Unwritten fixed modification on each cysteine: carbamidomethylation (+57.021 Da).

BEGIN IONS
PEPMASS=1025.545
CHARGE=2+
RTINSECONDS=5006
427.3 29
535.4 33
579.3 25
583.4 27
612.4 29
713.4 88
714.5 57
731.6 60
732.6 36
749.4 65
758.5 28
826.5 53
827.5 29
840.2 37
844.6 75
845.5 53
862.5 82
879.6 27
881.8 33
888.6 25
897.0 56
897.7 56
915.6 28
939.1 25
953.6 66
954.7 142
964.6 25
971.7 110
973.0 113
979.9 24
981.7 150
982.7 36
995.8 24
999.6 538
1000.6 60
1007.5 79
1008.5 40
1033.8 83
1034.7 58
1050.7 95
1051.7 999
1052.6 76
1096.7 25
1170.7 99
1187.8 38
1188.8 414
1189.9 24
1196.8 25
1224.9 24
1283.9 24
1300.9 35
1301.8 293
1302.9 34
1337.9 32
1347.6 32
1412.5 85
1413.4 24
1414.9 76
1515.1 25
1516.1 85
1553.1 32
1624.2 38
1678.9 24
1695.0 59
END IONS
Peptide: SGLNYTILHPGALTNAAGSGK(+8.01) (0.99)
Modified residues: a heavy SILAC label on K21 | Theoretical neutral mass: 2049.0735 Da | Explained intensity: 80% | Bond coverage: 14 of 20 | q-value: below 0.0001 | Protein match: Uncharacterized protein (NWMN_2048, A0A0H3KI18) | Location: 144-164 | Neutral mass: 2049.075 Da | Order not fixed by the main ion series: S1-G2, L3-N4, G11-A12, G18-K21
Matched peaks: 427.3: y5, 535.4: b5, 612.4: y7, 713.4: y8, 731.6: b7-18, 749.4: b7, 758.5: y16(2+), 826.5: y9, 827.5: y9 M+1, 840.2: y17(2+), 844.6: b8-18, 862.5: b8, 879.6: y10-18, 953.6: y19(2+), 954.7: y11, 971.7: a9, 973.0: y20-18(2+), 981.7: b9-18, 999.6: b9, 1000.6: b9 M+1, 1033.8: y12-18, 1051.7: y12, 1052.6: y12 M+1, 1096.7: b10, 1170.7: y13-18, 1188.8: y13, 1189.9: y13 M+1, 1196.8: a12, 1224.9: b12, 1283.9: y14-18, 1301.8: y14, 1302.9: y14 M+1, 1337.9: b13, 1414.9: y15, 1516.1: y16, 1553.1: b15, 1678.9: y17, 1695.0: b17

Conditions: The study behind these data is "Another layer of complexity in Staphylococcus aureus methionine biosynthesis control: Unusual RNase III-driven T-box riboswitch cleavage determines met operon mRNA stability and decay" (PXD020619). Taxon: Staphylococcus aureus subsp. aureus str. Newman. The digestion used trypsin. Fragmentation = CID. Expect fragment mass errors of up to 0.5 m/z.